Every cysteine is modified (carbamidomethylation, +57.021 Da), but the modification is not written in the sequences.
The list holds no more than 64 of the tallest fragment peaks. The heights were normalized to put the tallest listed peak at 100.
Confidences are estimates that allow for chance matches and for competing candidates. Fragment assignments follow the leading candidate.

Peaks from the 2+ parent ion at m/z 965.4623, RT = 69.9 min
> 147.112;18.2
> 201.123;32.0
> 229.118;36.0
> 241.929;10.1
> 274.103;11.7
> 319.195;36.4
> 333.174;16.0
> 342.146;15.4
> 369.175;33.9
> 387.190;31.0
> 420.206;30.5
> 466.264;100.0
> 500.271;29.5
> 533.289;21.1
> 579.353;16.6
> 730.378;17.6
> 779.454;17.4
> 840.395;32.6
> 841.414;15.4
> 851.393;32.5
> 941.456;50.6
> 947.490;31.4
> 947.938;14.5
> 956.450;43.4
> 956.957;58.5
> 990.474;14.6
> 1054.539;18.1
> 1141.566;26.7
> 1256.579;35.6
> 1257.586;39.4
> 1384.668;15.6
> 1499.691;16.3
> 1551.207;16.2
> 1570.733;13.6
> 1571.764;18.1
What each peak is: 147.112 is y1 +K | 333.174 is y3 +GE | 420.206 is y4 +S | 533.289 is y5 +L | 840.395 is y8 +GSY | 941.456 is y9 +T | 1054.539 is y10 +L | 1141.566 is y11 +S | 1256.579 is y12 +D | 1384.668 is y13 +K | 1499.691 is y14 +D | 1570.733 is y15 +A | 851.393 is y16 2+ +M | 229.118 is b2 +EV | 342.146 is b3-H2O | 201.123 is a2 | 956.450 is p-H2O 2+ | 956.957 is p-NH3 2+ | 274.103 is internal SGE | 1257.586 is y12 M+1
Suggested sequence: EVMADKDSLTGSYLSGEK
Confidence in the match: 0.99
Chemical formula: C81H132N20O32S; Intensity explained: 58%; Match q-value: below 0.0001; Organism: Bacillus atrophaeus; Precursor neutral mass: 1928.910 Da; Order not fixed by the main ion series: E1-V2, G11-Y13, G16-E17

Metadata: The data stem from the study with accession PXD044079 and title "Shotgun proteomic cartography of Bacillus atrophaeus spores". Organism: Bacillus atrophaeus ATCC 9372. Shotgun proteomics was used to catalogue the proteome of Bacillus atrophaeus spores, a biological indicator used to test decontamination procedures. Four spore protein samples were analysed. Sample conditions: strain: ATCC 9372; material: spores; extract: SDS-PAGE single band, trypsin digest. Protein cleavage by trypsin. Instrument of acquisition: Q Exactive HF.